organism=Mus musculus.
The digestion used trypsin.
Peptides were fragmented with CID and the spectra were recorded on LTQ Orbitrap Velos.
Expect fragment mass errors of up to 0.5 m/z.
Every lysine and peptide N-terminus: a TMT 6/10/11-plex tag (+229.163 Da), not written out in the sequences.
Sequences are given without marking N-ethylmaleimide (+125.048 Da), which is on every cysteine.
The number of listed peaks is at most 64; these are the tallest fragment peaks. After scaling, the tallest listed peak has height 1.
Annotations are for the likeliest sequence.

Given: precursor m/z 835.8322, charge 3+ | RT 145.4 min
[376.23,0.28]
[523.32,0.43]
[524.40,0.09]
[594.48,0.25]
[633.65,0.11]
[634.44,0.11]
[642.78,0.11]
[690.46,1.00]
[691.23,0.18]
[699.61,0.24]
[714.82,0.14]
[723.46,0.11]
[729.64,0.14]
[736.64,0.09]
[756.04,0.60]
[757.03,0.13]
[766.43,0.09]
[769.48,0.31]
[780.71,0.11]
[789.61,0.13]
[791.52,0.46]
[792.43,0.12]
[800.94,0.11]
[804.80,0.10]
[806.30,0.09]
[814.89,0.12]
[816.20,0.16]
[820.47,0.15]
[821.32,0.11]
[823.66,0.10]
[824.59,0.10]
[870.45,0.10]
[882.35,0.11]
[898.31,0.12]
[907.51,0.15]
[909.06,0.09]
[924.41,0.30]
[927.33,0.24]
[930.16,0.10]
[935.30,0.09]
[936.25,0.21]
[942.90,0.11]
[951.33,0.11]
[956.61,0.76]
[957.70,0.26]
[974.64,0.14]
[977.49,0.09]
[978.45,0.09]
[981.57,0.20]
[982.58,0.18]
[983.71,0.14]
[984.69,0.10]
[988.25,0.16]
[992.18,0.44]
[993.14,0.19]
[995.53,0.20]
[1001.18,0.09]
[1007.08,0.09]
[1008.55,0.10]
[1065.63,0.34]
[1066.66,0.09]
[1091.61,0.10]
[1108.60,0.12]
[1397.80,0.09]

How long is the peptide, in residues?
The peptide has 19 residues.

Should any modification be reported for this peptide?
No, none.

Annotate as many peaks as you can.
b11-H2O²⁺ at 690.46, b16²⁺ at 956.61, b12²⁺ at 756.04, b13²⁺ at 791.52, b17²⁺ at 992.18, y2 at 523.32, b18²⁺ at 1065.63, b5 at 769.48, y6 at 924.41, y1 at 376.23, y3 at 594.48, b11²⁺ at 699.61, y7 at 995.53, y8 at 1108.60, y4 at 723.46, b10²⁺ at 642.78, y8-NH3 at 1091.61, b11 at 1397.80, y7-NH3 at 978.45, y2 13C at 524.40, y7-H2O at 977.49

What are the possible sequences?
LVTLISQQATLLASNEAFK (0.99)

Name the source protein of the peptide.
B-cell receptor-associated protein 31 (Bcap31, Q61335), residues 119 to 137.

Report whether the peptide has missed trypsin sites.
No.

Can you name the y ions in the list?
y1, y2, y3, y4, y6, y7 and y8.